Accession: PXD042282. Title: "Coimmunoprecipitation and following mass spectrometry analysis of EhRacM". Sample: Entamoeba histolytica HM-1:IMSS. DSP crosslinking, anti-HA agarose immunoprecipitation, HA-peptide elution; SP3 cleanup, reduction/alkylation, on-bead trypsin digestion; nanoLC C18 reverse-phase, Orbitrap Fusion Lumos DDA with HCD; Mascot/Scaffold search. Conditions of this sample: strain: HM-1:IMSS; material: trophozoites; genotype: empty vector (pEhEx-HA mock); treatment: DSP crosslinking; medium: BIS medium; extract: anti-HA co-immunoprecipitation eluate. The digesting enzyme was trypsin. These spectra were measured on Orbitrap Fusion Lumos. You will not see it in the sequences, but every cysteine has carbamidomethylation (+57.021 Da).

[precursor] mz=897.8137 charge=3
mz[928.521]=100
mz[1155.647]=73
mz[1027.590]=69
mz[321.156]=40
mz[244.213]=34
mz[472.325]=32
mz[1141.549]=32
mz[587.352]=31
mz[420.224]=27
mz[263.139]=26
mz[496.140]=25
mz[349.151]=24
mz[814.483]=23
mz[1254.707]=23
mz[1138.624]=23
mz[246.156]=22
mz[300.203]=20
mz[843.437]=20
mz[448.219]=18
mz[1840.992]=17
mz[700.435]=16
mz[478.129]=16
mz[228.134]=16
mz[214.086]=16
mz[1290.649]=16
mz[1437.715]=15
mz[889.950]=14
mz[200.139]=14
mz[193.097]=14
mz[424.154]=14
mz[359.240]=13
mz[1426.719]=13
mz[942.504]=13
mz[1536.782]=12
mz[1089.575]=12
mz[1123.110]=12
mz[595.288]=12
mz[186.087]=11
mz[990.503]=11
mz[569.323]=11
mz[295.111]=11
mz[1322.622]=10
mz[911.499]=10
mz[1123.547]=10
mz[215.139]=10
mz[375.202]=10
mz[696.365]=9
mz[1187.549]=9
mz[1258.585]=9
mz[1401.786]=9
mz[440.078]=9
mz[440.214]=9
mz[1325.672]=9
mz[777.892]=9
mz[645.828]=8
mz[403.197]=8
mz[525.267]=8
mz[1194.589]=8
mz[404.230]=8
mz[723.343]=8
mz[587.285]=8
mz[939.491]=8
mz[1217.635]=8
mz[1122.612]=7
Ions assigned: 246.156 y2 +AR; 359.240 y3 +I; 472.325 y4 +L; 587.352 y5 +D; 700.435 y6 +I; 814.483 y7 +N; 928.521 y8 +N; 1027.590 y9 +V; 1155.647 y10 +Q; 1254.707 y11 +V; 1401.786 y12 +F; 1840.992 y16; 1122.612 y20^2; 186.087 b3 +GAG; 349.151 b4 +Y; 448.219 b5 +V; 595.288 b6 +F; 723.343 b8 +GA; 1290.649 b13; 645.828 b13^2; 1437.715 b14 +F; 1536.782 b15 +V; 911.499 y8-NH3; 1138.624 y10-NH3; 569.323 y10-H2O^2; 321.156 a4; 420.224 a5; 200.139 internal AK; 228.134 internal VQ; 263.139 internal YV; 375.202 internal FVQ; 404.230 internal FGAK; 440.214 internal PVNE; 587.285 internal PVNEF; 1123.110 y20^2 isotope
Assignment: GAGYVFGAKPVNEFVQVNNIDLIAR 0.99
Modifications: none; Monoisotopic mass: 2690.4180 Da; Explained intensity: 67%; Bonds covered: 17 of 24; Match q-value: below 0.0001; From protein: Serine/threonine-protein phosphatase (EHI_006050, C4M2N9); Residues: 210-234; Order not shown by the fragments: G1-G3, G7-A8, P10-E13, A24-R25